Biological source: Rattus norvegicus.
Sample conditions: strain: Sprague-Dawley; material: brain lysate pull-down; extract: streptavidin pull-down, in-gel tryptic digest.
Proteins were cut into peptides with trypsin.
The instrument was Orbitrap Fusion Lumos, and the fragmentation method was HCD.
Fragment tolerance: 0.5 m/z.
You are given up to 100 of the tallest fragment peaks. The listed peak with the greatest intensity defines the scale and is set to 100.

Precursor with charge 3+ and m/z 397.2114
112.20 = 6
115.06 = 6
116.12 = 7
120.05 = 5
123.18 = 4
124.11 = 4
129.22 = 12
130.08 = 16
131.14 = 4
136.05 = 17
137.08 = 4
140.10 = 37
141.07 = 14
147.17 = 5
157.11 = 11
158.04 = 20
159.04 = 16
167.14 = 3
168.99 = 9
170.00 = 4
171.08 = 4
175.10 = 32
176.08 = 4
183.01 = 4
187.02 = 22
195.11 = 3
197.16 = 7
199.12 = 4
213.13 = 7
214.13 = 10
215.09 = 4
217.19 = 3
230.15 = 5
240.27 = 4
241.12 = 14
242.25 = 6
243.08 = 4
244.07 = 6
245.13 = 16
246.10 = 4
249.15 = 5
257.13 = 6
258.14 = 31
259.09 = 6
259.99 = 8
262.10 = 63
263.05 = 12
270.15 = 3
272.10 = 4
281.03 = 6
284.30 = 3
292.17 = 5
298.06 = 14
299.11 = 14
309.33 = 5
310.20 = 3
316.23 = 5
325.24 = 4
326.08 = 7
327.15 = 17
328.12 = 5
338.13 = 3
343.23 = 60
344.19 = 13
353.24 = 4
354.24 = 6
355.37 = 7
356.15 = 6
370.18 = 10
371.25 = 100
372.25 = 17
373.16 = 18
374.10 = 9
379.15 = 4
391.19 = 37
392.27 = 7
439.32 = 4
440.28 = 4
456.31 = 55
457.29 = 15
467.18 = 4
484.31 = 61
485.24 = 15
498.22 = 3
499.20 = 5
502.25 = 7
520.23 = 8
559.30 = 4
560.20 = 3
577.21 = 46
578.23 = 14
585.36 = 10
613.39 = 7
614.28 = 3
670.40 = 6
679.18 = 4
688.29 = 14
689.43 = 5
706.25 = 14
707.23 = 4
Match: EKLNQEVSSR
Confidence in the match: 80%
Next best: something else 20%
Neutral mass: 1188.612 Da
Peak annotations: 157.11 (y1-18) | 158.04 (y1-17) | 175.10 (y1) | 230.15 (a2) | 241.12 (b2-17) | 245.13 (y2-17) | 258.14 (b2) | 262.10 (y2) | 343.23 (a3) | 371.25 (b3) | 372.25 (b3 isotope) | 391.19 (parent-18^3+) | 577.21 (y5) | 578.23 (y5 isotope) | 613.39 (b5) | 614.28 (b5 isotope) | 688.29 (y6-17) | 689.43 (y6-17 isotope)